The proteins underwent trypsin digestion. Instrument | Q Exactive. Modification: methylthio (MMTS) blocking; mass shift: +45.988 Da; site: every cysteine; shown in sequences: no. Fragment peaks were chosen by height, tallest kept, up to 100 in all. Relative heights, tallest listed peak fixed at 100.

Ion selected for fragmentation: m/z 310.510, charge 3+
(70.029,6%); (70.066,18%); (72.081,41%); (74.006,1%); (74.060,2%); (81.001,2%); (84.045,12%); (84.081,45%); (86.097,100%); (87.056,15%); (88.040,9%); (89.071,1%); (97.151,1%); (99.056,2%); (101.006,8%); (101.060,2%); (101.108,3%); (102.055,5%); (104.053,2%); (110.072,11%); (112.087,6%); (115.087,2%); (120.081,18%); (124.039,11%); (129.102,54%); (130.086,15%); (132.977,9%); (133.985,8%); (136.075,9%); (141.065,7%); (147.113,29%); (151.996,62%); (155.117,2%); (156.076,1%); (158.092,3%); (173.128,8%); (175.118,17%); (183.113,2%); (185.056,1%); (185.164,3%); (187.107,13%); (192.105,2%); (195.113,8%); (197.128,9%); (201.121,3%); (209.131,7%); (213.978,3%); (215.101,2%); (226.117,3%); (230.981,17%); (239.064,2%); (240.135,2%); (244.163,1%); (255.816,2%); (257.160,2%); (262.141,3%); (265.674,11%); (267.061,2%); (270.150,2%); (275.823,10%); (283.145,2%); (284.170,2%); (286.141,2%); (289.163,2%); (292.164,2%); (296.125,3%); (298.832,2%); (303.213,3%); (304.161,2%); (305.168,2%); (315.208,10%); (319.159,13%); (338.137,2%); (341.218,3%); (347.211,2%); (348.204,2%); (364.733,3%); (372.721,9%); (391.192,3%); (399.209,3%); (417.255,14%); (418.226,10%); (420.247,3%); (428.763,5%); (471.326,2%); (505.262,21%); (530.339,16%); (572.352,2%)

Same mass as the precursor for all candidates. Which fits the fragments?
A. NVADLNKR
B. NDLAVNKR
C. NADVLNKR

It's C: NADVLNKR. Matched b and y ions stand at 6 for A, 4 for B and 8 for C.

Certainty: 0.99
Ions assigned: 86.097 imm. L/I, 84.081 imm. K-17, 72.081 imm. V, 175.118 y1, 530.339 y4, 87.056 a1, 417.255 y3, 265.674 y4(2+), 315.208 y5(2+), 372.721 y6(2+), 88.040 imm. D, 209.131 y3(2+), 112.087 imm. R-17, 101.108 imm. K, 158.092 a2, 303.213 y2, 257.160 y4-17(2+), 286.141 internal ADV